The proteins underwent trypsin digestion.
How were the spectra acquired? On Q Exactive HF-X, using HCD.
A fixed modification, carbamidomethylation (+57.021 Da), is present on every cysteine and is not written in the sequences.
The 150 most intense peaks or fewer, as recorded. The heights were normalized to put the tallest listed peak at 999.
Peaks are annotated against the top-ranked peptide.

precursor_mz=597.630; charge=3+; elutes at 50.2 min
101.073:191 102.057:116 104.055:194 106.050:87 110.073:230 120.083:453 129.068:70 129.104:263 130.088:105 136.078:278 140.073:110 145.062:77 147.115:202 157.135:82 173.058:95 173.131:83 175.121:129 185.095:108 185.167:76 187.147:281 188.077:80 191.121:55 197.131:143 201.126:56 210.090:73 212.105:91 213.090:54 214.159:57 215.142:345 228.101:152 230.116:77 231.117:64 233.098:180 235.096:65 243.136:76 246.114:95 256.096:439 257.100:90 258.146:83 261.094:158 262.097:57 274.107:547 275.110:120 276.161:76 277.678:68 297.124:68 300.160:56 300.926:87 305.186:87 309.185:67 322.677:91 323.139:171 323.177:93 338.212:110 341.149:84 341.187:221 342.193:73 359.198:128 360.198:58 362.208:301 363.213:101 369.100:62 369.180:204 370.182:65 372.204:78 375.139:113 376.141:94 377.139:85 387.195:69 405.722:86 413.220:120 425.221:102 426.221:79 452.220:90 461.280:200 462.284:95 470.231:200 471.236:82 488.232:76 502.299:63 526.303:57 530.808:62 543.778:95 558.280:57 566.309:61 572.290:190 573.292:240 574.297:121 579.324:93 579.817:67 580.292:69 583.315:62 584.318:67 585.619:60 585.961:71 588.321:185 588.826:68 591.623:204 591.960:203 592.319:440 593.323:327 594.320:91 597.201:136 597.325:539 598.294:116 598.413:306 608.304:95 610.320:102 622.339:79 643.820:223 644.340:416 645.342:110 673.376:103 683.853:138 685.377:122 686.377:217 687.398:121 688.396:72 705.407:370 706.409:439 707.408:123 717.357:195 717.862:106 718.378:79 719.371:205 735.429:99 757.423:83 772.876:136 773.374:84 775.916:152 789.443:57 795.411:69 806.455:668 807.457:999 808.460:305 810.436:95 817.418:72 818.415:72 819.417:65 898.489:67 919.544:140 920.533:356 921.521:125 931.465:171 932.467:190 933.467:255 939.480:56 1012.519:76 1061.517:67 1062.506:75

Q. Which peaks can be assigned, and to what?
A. 147.115 y1 +K, 276.161 y2 +E, 413.220 y3 +H, 526.303 y4 +I, 673.376 y5 +F, 810.436 y6 +H, 405.722 y6(2+), 939.480 y7 +E, 543.778 y8(2+) +F, 608.304 y9(2+) +E, 643.820 y10(2+) +A, 717.357 y11(2+) +F, 230.116 b2 +QT, 129.104 y1-18, 130.088 y1-17, 258.146 y2-18, 772.876 y12-17(2+), 212.105 b2-18, 213.090 b2-17, 341.149 b3-17, 558.280 b5-18, 101.073 a1, 591.623 precursor-18(3+), 102.057 imm(E), 110.073 imm(H), 120.083 imm(F), 591.960 precursor-18(3+)+i, 717.862 y11(2+)+i, 773.374 y12-17(2+)+i

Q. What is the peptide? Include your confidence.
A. QTQFAEFEHFIHEK (99%)

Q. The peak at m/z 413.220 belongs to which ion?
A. m/z: 413.220 | Ion: y3 | Description: the last 3 residues (HEK), charge 1+